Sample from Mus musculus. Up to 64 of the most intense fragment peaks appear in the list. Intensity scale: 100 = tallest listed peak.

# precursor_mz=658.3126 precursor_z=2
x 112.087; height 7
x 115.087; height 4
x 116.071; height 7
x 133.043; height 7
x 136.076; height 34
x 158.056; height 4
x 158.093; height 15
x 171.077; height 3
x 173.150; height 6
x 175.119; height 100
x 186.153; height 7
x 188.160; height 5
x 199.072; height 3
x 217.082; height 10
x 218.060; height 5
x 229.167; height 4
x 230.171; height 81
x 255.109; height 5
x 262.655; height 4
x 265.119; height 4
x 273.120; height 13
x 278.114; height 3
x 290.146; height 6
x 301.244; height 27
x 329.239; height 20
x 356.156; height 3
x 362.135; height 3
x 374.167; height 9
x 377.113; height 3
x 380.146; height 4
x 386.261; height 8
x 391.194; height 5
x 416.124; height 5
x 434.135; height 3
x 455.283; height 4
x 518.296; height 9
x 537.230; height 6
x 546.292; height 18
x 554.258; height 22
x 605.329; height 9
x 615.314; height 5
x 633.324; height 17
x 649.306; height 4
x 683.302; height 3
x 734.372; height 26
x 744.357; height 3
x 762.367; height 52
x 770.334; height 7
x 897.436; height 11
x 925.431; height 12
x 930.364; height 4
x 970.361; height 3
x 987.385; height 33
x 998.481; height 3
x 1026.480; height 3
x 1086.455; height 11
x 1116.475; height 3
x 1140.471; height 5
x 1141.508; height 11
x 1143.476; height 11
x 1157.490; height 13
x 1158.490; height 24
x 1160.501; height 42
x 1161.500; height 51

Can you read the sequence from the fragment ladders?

The precursor at m/z 658.3126, charge 2+, has a neutral mass of 1314.611 Da.

From the C-terminus, the y series, with water plus one proton (19.018) as its origin:
y1 175.119: +156.101 = R
y2 290.146: +115.027 = a mass that would fit D
y3 391.194: +101.048 = T
y4 554.258: +163.064 = Y
y5 683.302: +129.044 = E
y6 770.334: +87.032 = S
y7 930.364: +160.030 = C(+57.02)
y8 987.385: +57.021 = G
Interval from the last y ion to the full peptide (MH+): 328.23 = V with the terminal +229.16

Series: b; read from: N-terminus; start: a proton (1.007):
b1 329.239: +328.232 = V with the terminal +229.16
b2 386.261: +57.022 = G
b3 546.292: +160.031 = C(+57.02)
b4 633.324: +87.032 = S
b5 762.367: +129.043 = E
b6 925.431: +163.064 = Y
b7 1026.480: +101.049 = T
b8 1141.508: +115.028 = a mass that would fit D
Last b ion to MH+ minus water: 156.10 = R

Partial sequence: [TMT6plex]-VGC[Carbamidomethyl]SEYT<gap 115.028>R.

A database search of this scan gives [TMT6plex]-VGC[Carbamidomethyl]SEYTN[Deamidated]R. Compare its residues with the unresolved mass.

Gap 115.028 -> N[Deamidated] (115.027)
The peptide's calculated mass is 1314.608 Da.

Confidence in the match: secure, 99%
Annotation: 175.119 y1 | 290.146 y2 | 391.194 y3 | 554.258 y4 | 683.302 y5 | 770.334 y6 | 930.364 y7 | 987.385 y8 | 329.239 b1 | 386.261 b2 | 546.292 b3 | 633.324 b4 | 762.367 b5 | 925.431 b6 | 1026.480 b7 | 1141.508 b8 | 158.093 y1-NH3 | 273.120 y2-NH3 | 374.167 y3-NH3 | 537.230 y4-NH3 | 970.361 y8-NH3 | 615.314 b4-H2O | 744.357 b5-H2O | 301.244 a1 | 518.296 a3 | 605.329 a4 | 734.372 a5 | 897.436 a6 | 998.481 a7 | 649.306 precursor-H2O 2+ | 199.072 internal SE-H2O | 217.082 internal SE | 218.060 internal GC[Carbamidomethyl] | 265.119 internal YT | 362.135 internal SEY-H2O | 377.113 internal C[Carbamidomethyl]SE | 380.146 internal SEY | 434.135 internal GC[Carbamidomethyl]SE | 112.087 immonium R-NH3 | 133.043 immonium C(cam) | 136.076 immonium Y | 230.171 cleaved tag